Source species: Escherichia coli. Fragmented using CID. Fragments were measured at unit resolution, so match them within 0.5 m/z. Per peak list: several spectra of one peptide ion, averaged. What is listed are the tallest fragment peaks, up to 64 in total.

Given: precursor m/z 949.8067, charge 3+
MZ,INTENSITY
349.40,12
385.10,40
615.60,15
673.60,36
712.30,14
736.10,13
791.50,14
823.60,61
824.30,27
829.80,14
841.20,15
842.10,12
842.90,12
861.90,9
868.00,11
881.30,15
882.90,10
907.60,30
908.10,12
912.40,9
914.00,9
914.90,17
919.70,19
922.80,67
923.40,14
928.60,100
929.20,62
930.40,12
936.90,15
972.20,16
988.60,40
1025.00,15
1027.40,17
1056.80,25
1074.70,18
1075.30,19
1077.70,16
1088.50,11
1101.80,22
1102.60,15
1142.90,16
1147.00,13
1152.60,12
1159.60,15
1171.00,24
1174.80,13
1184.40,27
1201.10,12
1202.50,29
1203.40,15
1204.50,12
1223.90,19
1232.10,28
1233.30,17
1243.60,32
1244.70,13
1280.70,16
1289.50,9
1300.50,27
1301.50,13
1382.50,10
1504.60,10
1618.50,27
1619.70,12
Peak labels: 385.10 [y3 +IPR]; 712.30 [y6 +VLD]; 841.20 [y7 +E]; 823.60 [y13++]; 881.30 [y14++ +D]; 1056.80 [y17++ +HTL]; 1243.60 [y20++ +FNI]; 1300.50 [y21++ +L]; 736.10 [b6]; 1202.50 [b10]; 1618.50 [b13 +WDD]; 1174.80 [b19++]; 1232.10 [b20++ +D]; 824.30 [y7-NH3]; 928.60 [y15-H2O++]; 1184.40 [b10-H2O]; 1203.40 [b10 isotope]; 1619.70 [b13 isotope]
Best match: TM(ox)LFNIHTLDWDDKM(ox)LEVLDIPR [0.98]
Molecular formula: C127H199N31O39S2
Calculated monoisotopic mass: 2846.3983 Da
Bonds covered: 10 of 22
Organism: Escherichia coli
Order taken from the database: T1-M2, F4-I6, H7-L9, W11-D13, K14-L16, V18-L19, I21-R23